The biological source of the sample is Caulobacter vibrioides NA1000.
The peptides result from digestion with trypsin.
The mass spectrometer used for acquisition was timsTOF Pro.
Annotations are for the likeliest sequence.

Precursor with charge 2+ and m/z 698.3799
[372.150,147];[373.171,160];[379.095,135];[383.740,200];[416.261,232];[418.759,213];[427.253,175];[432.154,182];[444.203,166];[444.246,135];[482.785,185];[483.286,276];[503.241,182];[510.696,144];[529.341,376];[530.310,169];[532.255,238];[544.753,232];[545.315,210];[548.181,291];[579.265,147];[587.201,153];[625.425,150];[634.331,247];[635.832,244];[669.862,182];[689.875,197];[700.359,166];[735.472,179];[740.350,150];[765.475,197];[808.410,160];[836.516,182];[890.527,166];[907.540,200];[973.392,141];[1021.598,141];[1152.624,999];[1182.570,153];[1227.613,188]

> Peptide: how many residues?
Peptide length = 14 residues.

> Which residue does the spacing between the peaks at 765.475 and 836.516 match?
Spacing 71.041 -> alanine (A), residue mass 71.037.

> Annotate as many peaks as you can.
416.26 [y4] | 529.34 [y5] | 765.48 [y7] | 836.52 [y8] | 418.76 [y8^2+] | 907.54 [y9] | 482.79 [y10^2+] | 1021.60 [y11] | 1152.62 [y12] | 634.33 [y13^2+] | 890.53 [y9-NH3] | 689.88 [prec-NH3^2+]

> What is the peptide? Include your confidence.
KDMGGAAHVLALGR - confident, 99%

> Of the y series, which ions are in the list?
y4, y5, y7, y8, y9, y10, y11, y12 and y13.